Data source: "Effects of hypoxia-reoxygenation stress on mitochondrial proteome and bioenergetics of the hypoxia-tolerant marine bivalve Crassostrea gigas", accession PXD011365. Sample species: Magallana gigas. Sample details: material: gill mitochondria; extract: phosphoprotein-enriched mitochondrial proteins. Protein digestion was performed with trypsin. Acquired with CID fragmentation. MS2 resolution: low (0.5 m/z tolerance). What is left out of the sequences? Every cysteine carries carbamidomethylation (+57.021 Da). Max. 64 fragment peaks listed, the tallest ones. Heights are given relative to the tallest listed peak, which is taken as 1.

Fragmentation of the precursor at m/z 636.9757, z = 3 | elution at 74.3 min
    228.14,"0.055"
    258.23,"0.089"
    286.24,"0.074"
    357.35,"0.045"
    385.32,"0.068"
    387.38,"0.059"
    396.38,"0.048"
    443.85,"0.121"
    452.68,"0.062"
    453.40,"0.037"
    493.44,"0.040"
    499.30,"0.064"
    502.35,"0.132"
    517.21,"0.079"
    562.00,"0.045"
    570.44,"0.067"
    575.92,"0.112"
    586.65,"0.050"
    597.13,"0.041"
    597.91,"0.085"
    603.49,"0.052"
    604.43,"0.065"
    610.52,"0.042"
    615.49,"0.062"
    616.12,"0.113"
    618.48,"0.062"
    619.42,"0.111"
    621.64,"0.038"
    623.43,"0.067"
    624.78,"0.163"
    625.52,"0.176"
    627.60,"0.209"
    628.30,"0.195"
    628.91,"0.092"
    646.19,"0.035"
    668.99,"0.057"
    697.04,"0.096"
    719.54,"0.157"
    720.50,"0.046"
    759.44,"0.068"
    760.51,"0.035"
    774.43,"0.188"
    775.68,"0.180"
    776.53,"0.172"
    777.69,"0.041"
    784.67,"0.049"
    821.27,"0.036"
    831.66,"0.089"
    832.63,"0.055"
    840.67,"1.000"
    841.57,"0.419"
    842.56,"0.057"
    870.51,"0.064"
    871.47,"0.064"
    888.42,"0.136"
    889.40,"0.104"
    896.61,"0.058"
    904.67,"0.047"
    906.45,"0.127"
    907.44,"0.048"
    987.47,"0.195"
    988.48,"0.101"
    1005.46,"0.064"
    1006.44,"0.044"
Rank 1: HN(+0.98)GDHQTIVFLEPGESK (prob. 0.90)
PTMs: deamidation on N2
Elemental formula: C83H125N23O29
Monoisotopic mass: 1907.9014 Da
Cleavages seen: 6 of 16
Precursor neutral mass: 1907.905 Da
Residues the ladder does not order: H1-Q6, T7-I8, P13-K17
Interpreted peaks:
m/z 517.21: y5
m/z 646.19: y6
m/z 759.44: y7
m/z 906.45: y8
m/z 1005.46: y9
m/z 610.52: y11++
m/z 452.68: b8++
m/z 502.35: b9++
m/z 575.92: b10++
m/z 697.04: b12++
m/z 499.30: y5-H2O
m/z 628.30: y6-H2O
m/z 888.42: y8-H2O
m/z 987.47: y9-H2O
m/z 443.85: b8-H2O++
m/z 760.51: y7 13C
m/z 907.44: y8 13C
m/z 988.48: y9-H2O 13C
m/z 1006.44: y9 13C